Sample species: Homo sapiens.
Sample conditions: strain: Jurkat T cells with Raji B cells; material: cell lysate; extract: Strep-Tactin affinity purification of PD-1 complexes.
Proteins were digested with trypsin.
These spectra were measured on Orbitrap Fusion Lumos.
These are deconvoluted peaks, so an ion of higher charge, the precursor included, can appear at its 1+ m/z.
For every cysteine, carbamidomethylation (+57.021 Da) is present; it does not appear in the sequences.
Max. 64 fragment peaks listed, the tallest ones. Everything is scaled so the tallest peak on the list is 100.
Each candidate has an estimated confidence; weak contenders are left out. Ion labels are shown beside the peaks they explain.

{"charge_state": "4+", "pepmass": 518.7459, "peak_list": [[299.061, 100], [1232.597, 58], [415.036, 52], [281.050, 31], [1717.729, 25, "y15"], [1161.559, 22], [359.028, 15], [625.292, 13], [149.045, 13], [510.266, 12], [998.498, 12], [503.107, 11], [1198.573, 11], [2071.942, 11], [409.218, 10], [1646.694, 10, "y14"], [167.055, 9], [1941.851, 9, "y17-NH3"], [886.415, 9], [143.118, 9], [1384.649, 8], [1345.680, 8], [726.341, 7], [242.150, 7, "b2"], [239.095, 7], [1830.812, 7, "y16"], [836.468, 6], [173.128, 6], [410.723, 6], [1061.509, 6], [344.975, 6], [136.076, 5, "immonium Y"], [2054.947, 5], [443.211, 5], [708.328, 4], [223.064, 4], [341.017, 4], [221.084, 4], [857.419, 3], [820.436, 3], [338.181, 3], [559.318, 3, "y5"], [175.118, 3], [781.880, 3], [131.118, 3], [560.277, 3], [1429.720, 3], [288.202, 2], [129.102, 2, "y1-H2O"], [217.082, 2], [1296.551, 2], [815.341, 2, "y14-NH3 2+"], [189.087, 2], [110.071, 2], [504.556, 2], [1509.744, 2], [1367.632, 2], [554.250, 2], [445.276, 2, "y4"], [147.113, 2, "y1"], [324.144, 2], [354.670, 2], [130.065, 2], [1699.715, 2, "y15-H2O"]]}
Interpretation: LQIASDENYKDPTNLQGK and a calcium ion in place of two protons (+37.947 Da), position not fixed by the fragments
Confidence in the match: low
Other possibilities: none close
Precursor neutral mass: 2070.954 Da